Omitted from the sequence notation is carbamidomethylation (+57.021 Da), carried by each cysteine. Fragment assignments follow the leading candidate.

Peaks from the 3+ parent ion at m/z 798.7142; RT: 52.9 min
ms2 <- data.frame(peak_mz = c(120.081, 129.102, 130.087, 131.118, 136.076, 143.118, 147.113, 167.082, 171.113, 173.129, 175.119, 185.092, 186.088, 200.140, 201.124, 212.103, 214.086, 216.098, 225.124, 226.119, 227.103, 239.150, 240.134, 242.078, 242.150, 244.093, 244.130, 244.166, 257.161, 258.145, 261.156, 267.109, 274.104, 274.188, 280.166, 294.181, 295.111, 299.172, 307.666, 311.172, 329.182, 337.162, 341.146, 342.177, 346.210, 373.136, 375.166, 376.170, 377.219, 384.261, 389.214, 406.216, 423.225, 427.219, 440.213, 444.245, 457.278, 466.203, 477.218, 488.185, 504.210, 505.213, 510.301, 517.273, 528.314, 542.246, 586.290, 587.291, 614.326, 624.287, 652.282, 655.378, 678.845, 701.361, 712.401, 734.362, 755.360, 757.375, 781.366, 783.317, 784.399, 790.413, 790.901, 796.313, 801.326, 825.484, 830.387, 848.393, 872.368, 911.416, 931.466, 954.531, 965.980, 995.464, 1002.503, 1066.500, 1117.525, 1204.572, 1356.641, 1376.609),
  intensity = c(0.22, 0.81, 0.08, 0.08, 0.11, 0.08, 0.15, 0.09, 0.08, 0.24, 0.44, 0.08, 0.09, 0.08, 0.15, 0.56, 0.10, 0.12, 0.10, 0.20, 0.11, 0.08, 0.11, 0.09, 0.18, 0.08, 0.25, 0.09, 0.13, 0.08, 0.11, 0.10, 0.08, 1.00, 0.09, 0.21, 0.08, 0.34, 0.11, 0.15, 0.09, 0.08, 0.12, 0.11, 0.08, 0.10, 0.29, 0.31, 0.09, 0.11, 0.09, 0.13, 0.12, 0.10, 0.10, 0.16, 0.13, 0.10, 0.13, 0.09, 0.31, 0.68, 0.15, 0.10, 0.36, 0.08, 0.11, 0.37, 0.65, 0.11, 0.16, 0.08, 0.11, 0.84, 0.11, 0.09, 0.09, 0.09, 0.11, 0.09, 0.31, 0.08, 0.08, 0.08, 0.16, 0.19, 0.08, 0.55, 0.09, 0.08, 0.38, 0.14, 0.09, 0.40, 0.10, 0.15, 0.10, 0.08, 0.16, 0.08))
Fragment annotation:
120.081	immonium F
173.129	a2
175.119	y1
201.124	b2
257.161	y2-NH3
274.104	SDA internal
274.188	y2
307.666	y5^2
311.172	b3-H2O
329.182	b3
341.146	PQD internal
342.177	y6-H2O^2
389.214	y3
427.219	PSLE internal
440.213	PQDV internal
457.278	b4
510.301	b5-H2O
517.273	y4
528.314	b5
542.246	PSLED internal
614.326	y5
701.361	y6
712.401	b7
784.399	y7-CH4SO
825.484	b8
830.387	y7-H2O
848.393	y7
931.466	y8-CH4SO
954.531	b9
995.464	y8
1002.503	y9-CH4SO
1066.500	y9
1117.525	y10-CH4SO
1376.609	y13-CH4SO
First choice: LSQKAPSLEDGSDAFM[+15.9949]SPQDVR
Probability correct: 99%
PTMs: oxidation on M16
Intensity explained: 45%
Cleavages seen: 16 of 21
Neutral mass: 2393.121 Da
Order not shown by the fragments: L1-S2, P6-S7, D10-D13

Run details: Species: Homo sapiens. The sample: clinical group: histologically normal; time: fetal; material: liver; extract: basic reversed-phase peptide fractionation; method: basic reversed-phase fractionation, LTQ Orbitrap Elite; fraction: 13. Protein digestion was performed with trypsin. Fragmentation was done with HCD.